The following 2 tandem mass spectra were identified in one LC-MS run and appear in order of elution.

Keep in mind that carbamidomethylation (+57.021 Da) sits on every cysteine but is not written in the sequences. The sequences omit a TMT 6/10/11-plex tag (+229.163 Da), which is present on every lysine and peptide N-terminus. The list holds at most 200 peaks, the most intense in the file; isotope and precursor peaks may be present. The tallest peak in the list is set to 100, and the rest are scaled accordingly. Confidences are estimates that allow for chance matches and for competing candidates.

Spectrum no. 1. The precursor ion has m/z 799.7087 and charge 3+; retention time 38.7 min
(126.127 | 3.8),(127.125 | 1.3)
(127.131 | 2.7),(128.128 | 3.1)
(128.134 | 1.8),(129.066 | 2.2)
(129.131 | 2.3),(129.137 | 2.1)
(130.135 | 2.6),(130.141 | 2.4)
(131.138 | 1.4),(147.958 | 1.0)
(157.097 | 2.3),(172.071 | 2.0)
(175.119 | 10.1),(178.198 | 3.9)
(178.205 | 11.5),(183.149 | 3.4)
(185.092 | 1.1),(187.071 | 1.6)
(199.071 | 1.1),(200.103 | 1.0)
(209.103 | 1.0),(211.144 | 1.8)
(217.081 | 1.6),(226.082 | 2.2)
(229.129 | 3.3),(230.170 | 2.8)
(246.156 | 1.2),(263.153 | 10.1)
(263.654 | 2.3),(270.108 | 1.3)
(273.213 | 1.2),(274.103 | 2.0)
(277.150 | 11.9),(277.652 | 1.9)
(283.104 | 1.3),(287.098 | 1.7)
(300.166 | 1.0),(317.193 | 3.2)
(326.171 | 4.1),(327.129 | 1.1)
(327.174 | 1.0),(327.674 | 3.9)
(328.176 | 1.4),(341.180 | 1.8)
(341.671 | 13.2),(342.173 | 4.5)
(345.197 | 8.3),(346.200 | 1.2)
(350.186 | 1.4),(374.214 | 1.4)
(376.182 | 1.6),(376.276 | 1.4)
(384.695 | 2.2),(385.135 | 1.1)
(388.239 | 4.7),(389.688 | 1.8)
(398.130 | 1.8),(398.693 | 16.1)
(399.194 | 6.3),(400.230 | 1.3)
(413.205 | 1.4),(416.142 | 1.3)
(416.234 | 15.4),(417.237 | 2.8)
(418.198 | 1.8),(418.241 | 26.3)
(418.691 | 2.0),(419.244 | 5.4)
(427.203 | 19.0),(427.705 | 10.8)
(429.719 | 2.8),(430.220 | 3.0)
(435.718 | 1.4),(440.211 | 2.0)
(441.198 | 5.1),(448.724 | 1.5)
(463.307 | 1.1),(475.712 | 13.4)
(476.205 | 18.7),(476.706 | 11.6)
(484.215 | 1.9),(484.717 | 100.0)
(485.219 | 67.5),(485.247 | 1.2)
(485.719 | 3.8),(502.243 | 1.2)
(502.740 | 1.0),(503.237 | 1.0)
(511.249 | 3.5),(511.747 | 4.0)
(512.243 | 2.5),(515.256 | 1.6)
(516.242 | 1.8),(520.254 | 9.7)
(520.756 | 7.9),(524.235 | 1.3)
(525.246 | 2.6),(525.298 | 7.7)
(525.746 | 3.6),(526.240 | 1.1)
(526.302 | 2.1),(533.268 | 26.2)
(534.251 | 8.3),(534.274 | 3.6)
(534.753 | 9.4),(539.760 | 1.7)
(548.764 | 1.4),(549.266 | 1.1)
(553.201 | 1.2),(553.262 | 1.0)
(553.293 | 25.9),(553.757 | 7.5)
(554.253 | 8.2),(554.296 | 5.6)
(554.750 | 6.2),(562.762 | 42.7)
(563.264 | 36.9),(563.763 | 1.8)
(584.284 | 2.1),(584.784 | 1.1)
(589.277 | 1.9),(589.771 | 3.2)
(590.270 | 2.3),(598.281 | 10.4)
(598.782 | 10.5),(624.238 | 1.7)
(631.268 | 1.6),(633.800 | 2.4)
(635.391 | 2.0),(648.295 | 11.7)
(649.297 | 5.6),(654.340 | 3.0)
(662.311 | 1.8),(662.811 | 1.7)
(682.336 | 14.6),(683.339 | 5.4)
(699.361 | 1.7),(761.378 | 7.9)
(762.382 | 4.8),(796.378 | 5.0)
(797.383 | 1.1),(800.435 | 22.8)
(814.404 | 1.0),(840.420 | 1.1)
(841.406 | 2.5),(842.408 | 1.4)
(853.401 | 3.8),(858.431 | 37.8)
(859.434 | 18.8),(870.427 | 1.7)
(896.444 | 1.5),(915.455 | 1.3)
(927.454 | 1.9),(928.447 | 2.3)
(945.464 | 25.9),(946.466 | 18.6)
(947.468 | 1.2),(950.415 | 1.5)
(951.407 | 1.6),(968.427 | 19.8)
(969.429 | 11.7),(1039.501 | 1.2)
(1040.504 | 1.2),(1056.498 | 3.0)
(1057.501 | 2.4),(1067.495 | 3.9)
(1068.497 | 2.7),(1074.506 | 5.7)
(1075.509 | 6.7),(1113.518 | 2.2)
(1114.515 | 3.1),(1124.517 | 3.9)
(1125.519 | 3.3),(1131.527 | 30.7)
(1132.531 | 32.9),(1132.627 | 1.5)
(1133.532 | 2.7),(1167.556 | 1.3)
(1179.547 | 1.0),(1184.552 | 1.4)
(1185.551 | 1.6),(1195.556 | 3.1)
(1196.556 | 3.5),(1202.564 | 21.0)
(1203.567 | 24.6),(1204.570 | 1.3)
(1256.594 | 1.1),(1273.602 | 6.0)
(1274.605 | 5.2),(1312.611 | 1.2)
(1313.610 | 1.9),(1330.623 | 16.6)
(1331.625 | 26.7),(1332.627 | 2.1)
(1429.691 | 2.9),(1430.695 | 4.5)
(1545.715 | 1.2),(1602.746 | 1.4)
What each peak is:
* 484.717 = b7 2+
* 485.219 = b7 2+ 13C
* 562.762 = b9 2+
* 858.431 = y8
* 563.264 = b9 2+ 13C
* 1132.531 = y11 13C
* 1131.527 = y11
* 1331.625 = y14 13C
* 418.241 = y4
* 533.268 = y5
* 553.293 = b3
* 945.464 = y9
* 1203.567 = y12 13C
* 1202.564 = y12
* 968.427 = b7
* 427.203 = b6 2+
* 859.434 = y8 13C
* 476.205 = b7-NH3 2+
* 946.466 = y9 13C
* 1330.623 = y14
* 398.693 = b5 2+
* 416.234 = b2
* 682.336 = b4
* 475.712 = b7-H2O 2+
* 341.671 = b4 2+
* 277.150 = b3 2+
* 648.295 = y6
* 969.429 = b7 13C
* 476.706 = b7-NH3 2+ 13C
* 427.705 = b6 2+ 13C
* 598.782 = b10 2+ 13C
* 598.281 = b10 2+
* 175.119 = y1
* 534.753 = b8 2+ 13C
* 345.197 = b1
* 534.251 = b8 2+
* 554.253 = b9-NH3 2+
* 761.378 = y7
* 525.298 = a3
* 553.757 = b9-H2O 2+
* 1075.509 = y10 13C
* 399.194 = b5 2+ 13C
* 554.750 = b9-NH3 2+ 13C
* 1273.602 = y13
* 1074.506 = y10
* 649.297 = y6 13C
* 554.296 = b3 13C
* 419.244 = y4 13C
* 683.339 = b4 13C
* 1274.605 = y13 13C
* 441.198 = int(PLDD)
* 796.378 = b5
* 762.382 = y7 13C
* 388.239 = a2
* 1430.695 = y15 13C
* 342.173 = b4 2+ 13C
* 326.171 = int(PLD)
* 1124.517 = b9
* 1067.495 = b8
* 485.719 = b7 2+ 13C2
* 853.401 = b6
* 126.127 = tag reporter
* 534.274 = y5 13C
* 1196.556 = b10 13C
* 183.149 = int(PL-CO)
* 229.129 = y2-NH3
* 1125.519 = b9 13C
* 589.771 = b10-NH3 2+
* 317.193 = y3
* 1195.556 = b10
* 128.128 = tag reporter
* 654.340 = a4
* 1056.498 = y10-H2O
* 430.220 = y8 2+ 13C
* 1429.691 = y15
* 417.237 = b2 13C
* 429.719 = y8 2+
* 230.170 = intact tag
* 1133.532 = y11 13C2
* 1068.497 = b8 13C
* 127.131 = tag reporter
* 525.246 = b8-H2O 2+
* 130.135 = tag reporter
* 841.406 = y8-NH3
* 130.141 = tag reporter
* 1057.501 = y10-H2O 13C
* 633.800 = b11 2+
* 157.097 = int(VG)
* 590.270 = b10-NH3 2+ 13C
* 129.131 = tag reporter
* 1113.518 = y11-H2O
* 129.066 = int(GA)
* 526.302 = a3 13C
* 1332.627 = y14 13C2
* 129.137 = tag reporter
* 418.691 = b6-NH3 2+
* 274.103 = int(GES)
* 172.071 = int(NG)
* 927.454 = y9-H2O
* 277.652 = b3 2+ 13C
* 589.277 = b10-H2O 2+
* 1313.610 = y14-H2O 13C
* 516.242 = y5-NH3
* 128.134 = tag reporter
* 563.763 = b9 2+ 13C2
* 389.688 = b5-H2O 2+
* 662.311 = b12 2+
* 211.144 = int(PL)
* 418.198 = b6-H2O 2+
* 287.098 = int(NGD)
* 662.811 = b12 2+ 13C
* 187.071 = int(GE)
* 217.081 = int(ES)
* 1185.551 = y12-H2O 13C
* 631.268 = y6-NH3
* 515.256 = y5-H2O
* 951.407 = b7-NH3
* 950.415 = b7-H2O
* 413.205 = int(SPLD)
* 842.408 = y8-NH3 13C
* 131.138 = tag reporter
* 1184.552 = y12-H2O
* 400.230 = y4-H2O
* 1167.556 = a10
* 416.142 = int(ENGD)
* 127.125 = tag reporter
* 1204.570 = y12 13C2
* 1312.611 = y14-H2O
* 346.200 = b1 13C
* 947.468 = y9 13C2
* 1039.501 = a8
* 246.156 = y2
* 1040.504 = a8 13C
* 199.071 = int(ES-H2O)
* 840.420 = y8-H2O
* 797.383 = b5 13C
* 185.092 = int(SP)
* 327.174 = int(PLD) 13C
* 200.103 = int(GAA)
* 300.166 = y3-NH3
* 209.103 = int(AH)
Candidates, best first:
- DAHENGDVGAAGESPLDDTAAR, probability 99%
Order taken from the database: none

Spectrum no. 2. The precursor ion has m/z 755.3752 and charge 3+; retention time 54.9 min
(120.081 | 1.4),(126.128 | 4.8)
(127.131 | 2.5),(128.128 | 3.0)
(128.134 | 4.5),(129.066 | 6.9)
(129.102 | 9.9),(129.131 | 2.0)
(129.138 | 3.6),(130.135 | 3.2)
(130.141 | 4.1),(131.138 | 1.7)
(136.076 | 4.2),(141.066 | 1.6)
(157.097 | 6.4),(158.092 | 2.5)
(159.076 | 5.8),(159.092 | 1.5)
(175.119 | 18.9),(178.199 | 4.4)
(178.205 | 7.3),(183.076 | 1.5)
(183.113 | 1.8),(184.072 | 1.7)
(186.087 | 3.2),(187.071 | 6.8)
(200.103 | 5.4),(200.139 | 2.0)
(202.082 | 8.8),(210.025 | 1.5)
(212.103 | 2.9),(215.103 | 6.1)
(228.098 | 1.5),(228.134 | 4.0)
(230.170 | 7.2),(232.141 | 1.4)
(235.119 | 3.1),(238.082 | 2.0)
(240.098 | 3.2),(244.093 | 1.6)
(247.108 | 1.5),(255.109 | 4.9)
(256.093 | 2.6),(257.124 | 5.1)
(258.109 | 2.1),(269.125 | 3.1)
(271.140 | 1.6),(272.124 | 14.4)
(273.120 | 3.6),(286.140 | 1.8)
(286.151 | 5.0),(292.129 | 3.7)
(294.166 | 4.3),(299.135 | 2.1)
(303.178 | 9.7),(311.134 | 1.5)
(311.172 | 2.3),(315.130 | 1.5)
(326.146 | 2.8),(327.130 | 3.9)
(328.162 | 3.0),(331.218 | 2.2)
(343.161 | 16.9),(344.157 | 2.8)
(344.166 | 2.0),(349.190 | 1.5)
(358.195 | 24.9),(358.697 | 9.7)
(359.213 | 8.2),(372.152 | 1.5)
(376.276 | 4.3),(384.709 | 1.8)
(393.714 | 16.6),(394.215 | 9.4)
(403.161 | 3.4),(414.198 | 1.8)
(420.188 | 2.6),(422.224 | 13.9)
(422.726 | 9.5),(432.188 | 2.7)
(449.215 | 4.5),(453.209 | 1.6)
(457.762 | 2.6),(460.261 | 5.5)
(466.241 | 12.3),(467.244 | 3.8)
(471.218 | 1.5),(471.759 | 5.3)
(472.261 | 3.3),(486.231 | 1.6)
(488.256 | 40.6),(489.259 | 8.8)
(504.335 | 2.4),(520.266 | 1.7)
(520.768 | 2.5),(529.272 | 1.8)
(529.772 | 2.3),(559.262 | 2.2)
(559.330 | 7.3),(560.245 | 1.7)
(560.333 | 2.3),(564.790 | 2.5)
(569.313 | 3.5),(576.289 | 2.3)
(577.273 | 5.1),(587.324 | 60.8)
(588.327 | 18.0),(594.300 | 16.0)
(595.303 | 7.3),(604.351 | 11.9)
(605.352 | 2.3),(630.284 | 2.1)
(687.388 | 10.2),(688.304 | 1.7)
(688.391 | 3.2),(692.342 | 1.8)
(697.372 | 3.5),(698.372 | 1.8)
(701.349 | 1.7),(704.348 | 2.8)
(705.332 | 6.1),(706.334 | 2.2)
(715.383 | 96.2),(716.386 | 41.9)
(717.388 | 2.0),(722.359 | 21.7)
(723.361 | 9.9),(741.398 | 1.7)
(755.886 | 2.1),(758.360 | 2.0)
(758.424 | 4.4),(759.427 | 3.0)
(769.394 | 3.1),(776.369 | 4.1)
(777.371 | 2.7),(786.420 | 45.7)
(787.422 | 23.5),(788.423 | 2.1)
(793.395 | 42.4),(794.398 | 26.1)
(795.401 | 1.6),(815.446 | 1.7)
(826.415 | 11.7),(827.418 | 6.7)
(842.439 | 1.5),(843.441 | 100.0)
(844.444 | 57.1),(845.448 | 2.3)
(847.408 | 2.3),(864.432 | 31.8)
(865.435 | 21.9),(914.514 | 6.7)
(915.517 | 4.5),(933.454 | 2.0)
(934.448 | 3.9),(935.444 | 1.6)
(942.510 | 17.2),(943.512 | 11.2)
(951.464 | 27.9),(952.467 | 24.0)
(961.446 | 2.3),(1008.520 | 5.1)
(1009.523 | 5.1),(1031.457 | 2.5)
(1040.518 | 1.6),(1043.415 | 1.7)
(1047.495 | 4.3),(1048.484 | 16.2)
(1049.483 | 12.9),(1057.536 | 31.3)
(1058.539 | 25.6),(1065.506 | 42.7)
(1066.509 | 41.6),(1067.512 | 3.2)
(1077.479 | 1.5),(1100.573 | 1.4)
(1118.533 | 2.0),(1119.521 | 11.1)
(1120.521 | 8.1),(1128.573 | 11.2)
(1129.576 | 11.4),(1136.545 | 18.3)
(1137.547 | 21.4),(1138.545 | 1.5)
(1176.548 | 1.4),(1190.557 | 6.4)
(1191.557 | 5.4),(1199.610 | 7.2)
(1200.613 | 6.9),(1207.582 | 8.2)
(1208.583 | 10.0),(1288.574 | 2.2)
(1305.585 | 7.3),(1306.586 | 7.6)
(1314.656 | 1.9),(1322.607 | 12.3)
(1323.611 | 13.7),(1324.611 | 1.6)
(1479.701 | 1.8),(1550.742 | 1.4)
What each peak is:
* 843.441 = b6
* 715.383 = b4
* 587.324 = b3
* 844.444 = b6 13C
* 786.420 = b5
* 1065.506 = y9
* 793.395 = y6
* 716.386 = b4 13C
* 1066.509 = y9 13C
* 488.256 = b2
* 864.432 = y7
* 1057.536 = b8
* 951.464 = y8
* 794.398 = y6 13C
* 1058.539 = b8 13C
* 952.467 = y8 13C
* 787.422 = b5 13C
* 865.435 = y7 13C
* 722.359 = y5
* 1137.547 = y10 13C
* 175.119 = y1
* 1136.545 = y10
* 588.327 = b3 13C
* 942.510 = b7
* 343.161 = int(AGVD)
* 1048.484 = y9-NH3
* 594.300 = y4
* 272.124 = int(GVD)
* 1323.611 = y12 13C
* 1049.483 = y9-NH3 13C
* 466.241 = y3
* 1322.607 = y12
* 826.415 = b6-NH3
* 1129.576 = b9 13C
* 1128.573 = b9
* 943.512 = b7 13C
* 1119.521 = y10-NH3
* 687.388 = a4
* 1208.583 = y11 13C
* 129.102 = int(GV-CO)
* 723.361 = y5 13C
* 303.178 = y2
* 202.082 = int(NS)
* 489.259 = b2 13C
* 359.213 = b1
* 1207.582 = y11
* 1120.521 = y10-NH3 13C
* 1306.586 = y12-NH3 13C
* 1305.585 = y12-NH3
* 559.330 = a3
* 595.303 = y4 13C
* 1199.610 = b10
* 230.170 = intact tag
* 129.066 = int(AG)
* 1200.613 = b10 13C
* 187.071 = int(DA)
* 827.418 = b6-NH3 13C
* 914.514 = a7
* 157.097 = int(GV)
* 1190.557 = y11-NH3
* 705.332 = y5-NH3
* 215.103 = int(VD)
* 159.076 = int(SA)
* 460.261 = a2
* 200.103 = int(QA)
* 1191.557 = y11-NH3 13C
* 577.273 = y4-NH3
* 257.124 = int(QQ)
* 286.151 = y2-NH3
* 255.109 = int(ANS-H2O)
* 126.128 = tag reporter
* 915.517 = a7 13C
* 449.215 = y3-NH3
* 128.134 = tag reporter
* 758.424 = a5
* 1047.495 = y9-H2O
* 136.076 = imm. Y
* 776.369 = y6-NH3
* 130.141 = tag reporter
* 228.134 = int(VQ)
* 467.244 = y3 13C
* 292.129 = int(QY)
* 273.120 = int(ANS)
* 129.138 = tag reporter
* 697.372 = b4-H2O
* 569.313 = b3-H2O
* 130.135 = tag reporter
* 186.087 = int(AN)
* 688.391 = a4 13C
* 1067.512 = y9 13C2
* 769.394 = b5-NH3
* 759.427 = a5 13C
* 328.162 = int(AQQ)
* 128.128 = tag reporter
* 344.157 = int(AANS)
* 777.371 = y6-NH3 13C
* 420.188 = int(QQY)
* 158.092 = y1-NH3
* 127.131 = tag reporter
* 845.448 = b6 13C2
* 847.408 = y7-NH3
* 560.333 = a3 13C
* 576.289 = y4-H2O
* 706.334 = y5-NH3 13C
* 331.218 = a1
* 258.109 = int(DAA)
* 788.423 = b5 13C2
* 1118.533 = y10-H2O
* 200.139 = int(VQ-CO)
* 129.131 = tag reporter
* 717.388 = b4 13C2
* 344.166 = int(AGVD) 13C
* 933.454 = y8-H2O
* 286.140 = int(VDA)
* 698.372 = b4-H2O 13C
* 815.446 = a6
* 184.072 = int(NS-H2O)
* 131.138 = tag reporter
* 271.140 = int(AAQ)
* 795.401 = y6 13C2
* 1040.518 = b8-NH3
* 1324.611 = y12 13C2
* 141.066 = int(SA-H2O)
* 1138.545 = y10 13C2
* 372.152 = int(DAAN)
* 1100.573 = a9
Candidates, best first:
- EEVQAGVDAANSAAQQYQR, probability 99%
Order taken from the database: none

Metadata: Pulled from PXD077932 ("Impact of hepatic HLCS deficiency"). Organism of origin: Mus musculus. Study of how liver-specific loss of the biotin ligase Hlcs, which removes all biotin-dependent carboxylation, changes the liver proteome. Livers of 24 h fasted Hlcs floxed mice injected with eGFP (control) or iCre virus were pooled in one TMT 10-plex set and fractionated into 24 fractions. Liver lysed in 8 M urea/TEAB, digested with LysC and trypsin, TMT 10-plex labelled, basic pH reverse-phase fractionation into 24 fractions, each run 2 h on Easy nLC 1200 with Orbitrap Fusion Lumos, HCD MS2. Sample details: run type: fraction series; material: liver; genotype: Hlcs floxed; time: 24 h fasted; tmt mix: eGFP-injected control and iCre-injected Hlcs liver knockout; fraction: 22. Digestion: trypsin. Which instrument and fragmentation? Orbitrap Fusion Lumos and HCD.